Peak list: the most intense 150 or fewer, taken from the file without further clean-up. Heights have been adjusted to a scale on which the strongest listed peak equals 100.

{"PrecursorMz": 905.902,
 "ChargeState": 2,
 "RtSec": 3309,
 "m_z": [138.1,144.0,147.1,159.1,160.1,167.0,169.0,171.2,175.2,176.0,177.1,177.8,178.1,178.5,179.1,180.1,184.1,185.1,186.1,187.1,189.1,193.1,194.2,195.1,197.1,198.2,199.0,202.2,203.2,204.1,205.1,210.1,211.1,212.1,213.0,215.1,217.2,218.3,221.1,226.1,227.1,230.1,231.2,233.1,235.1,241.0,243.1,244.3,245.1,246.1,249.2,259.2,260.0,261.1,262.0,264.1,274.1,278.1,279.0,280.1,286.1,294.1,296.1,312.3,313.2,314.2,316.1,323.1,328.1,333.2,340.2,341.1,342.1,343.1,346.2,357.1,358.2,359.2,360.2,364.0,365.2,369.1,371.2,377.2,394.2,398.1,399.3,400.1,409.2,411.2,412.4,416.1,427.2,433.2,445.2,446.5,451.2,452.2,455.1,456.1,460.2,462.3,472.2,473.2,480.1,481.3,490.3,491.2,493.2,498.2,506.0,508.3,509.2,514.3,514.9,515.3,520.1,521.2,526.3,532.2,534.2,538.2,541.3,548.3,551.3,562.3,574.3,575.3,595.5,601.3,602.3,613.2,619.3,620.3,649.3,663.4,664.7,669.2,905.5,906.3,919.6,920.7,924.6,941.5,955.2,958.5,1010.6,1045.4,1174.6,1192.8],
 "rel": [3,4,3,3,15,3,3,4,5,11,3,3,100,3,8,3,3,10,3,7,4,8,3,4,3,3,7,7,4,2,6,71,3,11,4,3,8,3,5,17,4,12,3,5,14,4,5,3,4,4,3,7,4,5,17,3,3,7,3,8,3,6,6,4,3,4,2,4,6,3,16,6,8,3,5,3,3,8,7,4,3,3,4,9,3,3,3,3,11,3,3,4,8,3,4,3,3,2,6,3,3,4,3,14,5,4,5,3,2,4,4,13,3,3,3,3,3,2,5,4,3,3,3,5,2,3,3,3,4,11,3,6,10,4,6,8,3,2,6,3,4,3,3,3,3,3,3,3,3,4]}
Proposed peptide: QTFLEPQNSVSSEETD (0.75)
Precursor neutral mass: 1809.789 Da
Identified fragments: 202.2: a(2); 212.1: b(2)-H2O; 230.1: b(2); 235.1: y(2); 359.2: b(3)-H2O; 377.2: b(3); 462.3: a(4); 472.2: b(4)-H2O; 473.2: b(4)-NH3; 490.3: b(4); 493.2: y(4); 601.3: b(5)-H2O; 619.3: b(5); 620.3: b(5) iso1; 958.5: b(8); 1045.4: b(9)

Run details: Cleaved with trypsin. Fragmentation type: HCD. Expect fragment mass errors of up to 0.5 m/z.